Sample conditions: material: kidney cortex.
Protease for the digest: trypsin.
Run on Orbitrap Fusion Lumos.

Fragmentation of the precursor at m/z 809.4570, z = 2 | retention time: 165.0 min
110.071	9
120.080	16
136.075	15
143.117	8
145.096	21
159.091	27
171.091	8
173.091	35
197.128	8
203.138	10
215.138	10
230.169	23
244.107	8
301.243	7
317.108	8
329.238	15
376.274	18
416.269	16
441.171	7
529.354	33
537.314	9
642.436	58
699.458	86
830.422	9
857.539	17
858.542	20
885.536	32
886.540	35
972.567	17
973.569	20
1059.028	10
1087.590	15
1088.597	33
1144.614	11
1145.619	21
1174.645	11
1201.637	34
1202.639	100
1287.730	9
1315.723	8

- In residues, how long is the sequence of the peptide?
  A total of 14 residues.

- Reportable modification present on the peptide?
  Yes, list a TMT 6/10/11-plex tag on the N-terminus.

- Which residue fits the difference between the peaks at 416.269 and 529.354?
  The residue mass of leucine or isoleucine (L/I) is 113.084, which matches the gap of 113.085.

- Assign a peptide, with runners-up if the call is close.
  [+229.1629]-VSLLGWSDGGITAL
P(correct): 99%

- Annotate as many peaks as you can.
  145.096 TA-CO internal; 159.091 imm. W; 173.091 TA internal; 197.128 IT-H2O internal; 203.138 y2; 215.138 IT internal; 230.169 whole tag; 244.107 GW internal; 301.243 a1; 317.108 SDGG internal; 329.238 b1; 416.269 b2; 529.354 b3; 642.436 b4; 699.458 b5; 857.539 a6; 885.536 b6; 886.540 b6 isotope; 972.567 b7; 973.569 b7 isotope; 1087.590 b8; 1144.614 b9; 1201.637 b10; 1202.639 y12

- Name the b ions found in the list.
  b1, b2, b3, b4, b5, b6, b7, b8, b9 and b10.

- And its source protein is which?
  AB hydrolase-1 domain-containing protein (BPHL, A0ABI7ZMW6), residues 133 to 146.

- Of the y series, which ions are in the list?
  y2 and y12.

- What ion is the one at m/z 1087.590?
  m/z 1087.590 is assigned as b8, that is, the first 8 residues (VSLLGWSD), charge 1+.